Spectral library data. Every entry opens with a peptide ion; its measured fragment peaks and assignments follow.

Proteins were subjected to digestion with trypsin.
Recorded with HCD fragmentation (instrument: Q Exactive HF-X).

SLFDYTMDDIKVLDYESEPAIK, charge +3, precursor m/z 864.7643
	120.083  26 "imm(F)"
	129.104  13 "y1-H2O"
	130.088  6 "y1-NH3"
	136.077  14 "imm(Y)"
	147.115  10 "y1"
	159.094  7
	173.131  65 "a2"
	197.131  6
	200.142  12
	201.126  44 "b2"
	215.106  8
	215.143  6
	218.153  7
	228.137  7
	229.121  16
	230.079  7
	241.138  6
	258.164  18
	300.913  6
	300.957  8
	311.176  7
	329.149  59
	343.166  8
	365.224  7
	414.241  26
	426.206  12
	428.294  17 "y4"
	442.234  18
	445.215  7 "b4-H2O"
	463.222  7 "b4"
	525.275  23
	526.264  8
	539.288  8
	543.286  17
	591.321  65
	621.330  10
	624.344  6
	638.359  16
	639.352  8
	644.369  6 "y6"
	656.371  11
	710.387  8
	727.409  6
	796.426  6
	801.461  100
	914.547  20
	933.477  8 "y16 2+"
	936.480  10 "y8"
	960.485  7
	982.473  6
	984.000  21 "y17 2+"
	1001.578  46
	1051.511  8 "y9"
	1065.534  9 "y18 2+"
	1072.618  86
	1123.053  9 "y19 2+"
	1137.568  6
	1153.564  7
	1164.587  8 "y10"
	1185.707  35
	1196.593  14 "y20 2+"
	1197.080  16
	1263.662  6 "y11"
	1286.753  51
Confidence: 0.98

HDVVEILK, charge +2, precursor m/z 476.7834
	110.073  62 "imm(H)"
	120.083  15
	129.104  95 "y1-H2O"
	130.088  24 "y1-NH3"
	136.077  43
	143.119  7
	147.115  48 "y1"
	157.136  100
	159.094  11
	170.063  8
	175.089  24
	175.121  27
	184.074  11
	185.131  35
	185.168  12
	186.126  37
	192.105  11
	201.125  7
	215.142  7
	229.097  12
	237.127  12
	243.154  21 "y4-NH3 2+"
	248.163  7
	253.096  30 "b2"
	260.200  18 "y2"
	270.162  13
	272.181  9
	274.123  11
	285.198  8
	288.174  67
	288.207  7
	298.159  9
	303.181  78
	316.169  14
	344.693  9
	345.232  9
	352.166  10 "b3"
	418.208  7
	432.267  9
	443.218  9 "internal DVVE"
	451.234  9 "b4"
	458.316  12
	468.246  44
	504.767  10
	519.256  23
	533.276  18
	539.259  25
	547.297  8
	559.365  8
	560.367  13
	580.280  36 "b5"
	582.812  15
	618.329  19
	638.333  70
	654.328  16
	688.378  12
	693.366  29 "b6"
	700.471  9 "y6"
	723.430  12
	733.355  25
	751.420  14
	767.415  9
	815.499  16 "y7"
	880.427  40
Confidence: 0.99

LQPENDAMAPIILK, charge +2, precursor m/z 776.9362
	101.073  22 "imm(Q)"
	110.073  9
	117.104  49
	120.082  10
	129.104  24 "y1-H2O"
	130.088  14 "y1-NH3"
	131.120  38
	147.115  37 "y1"
	159.094  35
	194.083  10
	197.131  11
	199.110  16
	200.142  14
	208.099  7
	211.110  38
	214.158  28 "a2"
	225.126  24 "b2-NH3"
	227.105  28
	228.137  100
	240.100  9
	242.153  66 "b2"
	257.127  14
	260.200  16 "y2"
	278.157  60
	339.170  9
	341.150  11 "internal PEN"
	353.186  7
	356.197  50
	373.285  8 "y3"
	393.186  7
	417.145  12
	456.178  17 "internal PEND"
	469.282  9
	507.229  21
	527.214  7 "internal PENDA"
	583.425  27 "y5"
	622.258  14
	654.461  17 "y6"
	656.360  63 "y12 2+"
	724.343  16
	729.296  9
	735.342  17
	739.009  11
	767.910  8
	781.859  19
	785.506  14 "y7"
	839.372  32
	846.376  8
	856.544  14 "y8"
	863.403  16
	923.903  11
	932.413  47
	971.581  8
	988.955  21
	1000.463  28
	1001.454  8
	1043.978  11
	1044.473  25
	1052.985  7
	1053.503  8
	1071.501  16
	1085.617  20 "y10"
	1172.549  22
	1311.714  43 "y12"
Confidence: 0.99